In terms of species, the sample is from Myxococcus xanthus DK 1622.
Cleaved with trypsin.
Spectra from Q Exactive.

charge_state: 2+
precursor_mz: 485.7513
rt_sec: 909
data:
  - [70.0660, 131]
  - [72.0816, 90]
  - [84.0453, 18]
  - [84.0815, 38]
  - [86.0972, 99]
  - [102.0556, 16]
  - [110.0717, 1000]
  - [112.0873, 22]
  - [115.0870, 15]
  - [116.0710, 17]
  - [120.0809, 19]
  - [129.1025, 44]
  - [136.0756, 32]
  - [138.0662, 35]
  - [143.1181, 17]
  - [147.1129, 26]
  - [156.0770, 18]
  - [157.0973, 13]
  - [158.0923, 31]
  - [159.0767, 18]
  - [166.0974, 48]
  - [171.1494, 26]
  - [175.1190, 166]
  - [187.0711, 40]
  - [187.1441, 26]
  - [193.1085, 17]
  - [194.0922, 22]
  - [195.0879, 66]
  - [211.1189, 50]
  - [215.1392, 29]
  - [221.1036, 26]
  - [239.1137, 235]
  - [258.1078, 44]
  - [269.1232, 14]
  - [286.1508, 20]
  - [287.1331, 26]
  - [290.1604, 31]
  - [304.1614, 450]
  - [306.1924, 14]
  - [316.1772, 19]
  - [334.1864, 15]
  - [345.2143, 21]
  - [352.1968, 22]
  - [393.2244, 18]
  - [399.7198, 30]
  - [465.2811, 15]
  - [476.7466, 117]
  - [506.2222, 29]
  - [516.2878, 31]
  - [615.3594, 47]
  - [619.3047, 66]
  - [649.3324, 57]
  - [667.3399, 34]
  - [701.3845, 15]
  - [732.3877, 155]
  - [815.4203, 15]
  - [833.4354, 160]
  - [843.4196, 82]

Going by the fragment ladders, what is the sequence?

Charge 2+ and m/z 485.7513 put the neutral mass of the precursor at 969.488 Da.

Take water plus a proton (19.018) as the start and read the y series from the C-terminus:
y1 175.1190: +156.1012 = R
y2 304.1614: +129.0424 = E
y4 506.2222: +202.0608 = a gap (could be A + M, or D + S, in either order)
y5 619.3047: +113.0825 = L/I
y6 732.3877: +113.0830 = L/I
y7 833.4354: +101.0477 = T
Intact peptide (MH+) less the final y ion: 137.06 = H

The b series is read from the N-terminus and starts from a proton (1.007):
b2 239.1137: +238.1064 = a gap (could be H + T, in either order)
b3 352.1968: +113.0831 = L/I
b4 465.2811: +113.0843 = L/I
b6 667.3399: +202.0588 = a gap (could be A + M, or D + S, in either order)
Taking water and the last b ion from MH+ leaves 285.14 = a gap (could be E + R, or V + W, in either order)

Partial sequence: HTLL[gap 202.0588]ER. I and L are not distinguished.

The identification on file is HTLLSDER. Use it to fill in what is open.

The gap of 202.0588 is SD, calculated 202.059.
The peptide's calculated mass is 969.488 Da.

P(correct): 99%
Identified fragments: 175.1190 y1, 304.1614 y2, 506.2222 y4, 619.3047 y5, 732.3877 y6, 833.4354 y7, 239.1137 b2, 352.1968 b3, 465.2811 b4, 667.3399 b6, 158.0923 y1-17, 286.1508 y2-18, 287.1331 y2-17, 815.4203 y7-18, 221.1036 b2-18, 334.1864 b3-18, 649.3324 b6-18, 211.1189 a2, 476.7466 precursor-18^2, 187.1441 internal TL-28, 215.1392 internal TL, 84.0453 imm. E-18, 86.0972 imm. L/I, 102.0556 imm. E, 110.0717 imm. H, 112.0873 imm. R-17